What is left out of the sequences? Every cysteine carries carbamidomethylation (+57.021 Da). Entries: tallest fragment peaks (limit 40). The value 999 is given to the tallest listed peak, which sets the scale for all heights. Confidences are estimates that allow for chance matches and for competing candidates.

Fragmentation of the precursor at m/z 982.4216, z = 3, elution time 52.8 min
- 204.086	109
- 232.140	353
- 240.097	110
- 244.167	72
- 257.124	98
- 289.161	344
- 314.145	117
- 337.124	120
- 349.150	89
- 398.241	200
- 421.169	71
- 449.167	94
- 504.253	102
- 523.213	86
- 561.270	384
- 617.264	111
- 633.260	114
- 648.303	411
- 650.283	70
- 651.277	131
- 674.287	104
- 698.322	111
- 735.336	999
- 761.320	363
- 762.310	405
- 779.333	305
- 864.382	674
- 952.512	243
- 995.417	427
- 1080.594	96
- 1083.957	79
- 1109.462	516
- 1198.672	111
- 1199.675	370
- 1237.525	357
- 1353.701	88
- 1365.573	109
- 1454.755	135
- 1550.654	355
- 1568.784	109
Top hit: QSSYGQQPYNNQGQQQNMESSGSQGGR
P(correct): 0.99
Calculated mass: 2944.2390 Da
Precursor mass error: +1.3 ppm
Intensity explained: 78%
Observed mass: 2944.243 Da
Order not shown by the fragments: Q1-G5, P8-Q12, G13-Q14, S23-Q24, G26-R27
Identified fragments: y2 +GR (232.140), y3 +G (289.161), y5 +SQ (504.253), y6 +G (561.270), y7 +S (648.303), y8 +S (735.336), y9 +E (864.382), y10 +M (995.417), y11 +N (1109.462), y12 +Q (1237.525), y13 +Q (1365.573), y15 +GQ (1550.654), y20^2 (1083.957), b5 (523.213), b6 +Q (651.277), b7 +Q (779.333), y13-H2O^2 (674.287), b4-NH3 (449.167), b6-H2O (633.260), b7-H2O (761.320), b7-NH3 (762.310), internal QQ (257.124), internal GQQ (314.145), internal YGQ (349.150), internal PYNNQ (617.264)

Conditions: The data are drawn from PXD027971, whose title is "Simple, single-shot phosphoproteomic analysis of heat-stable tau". Species listed for the study: Macaca mulatta and Rattus norvegicus. The proteins were cleaved with trypsin. The data come from Q Exactive.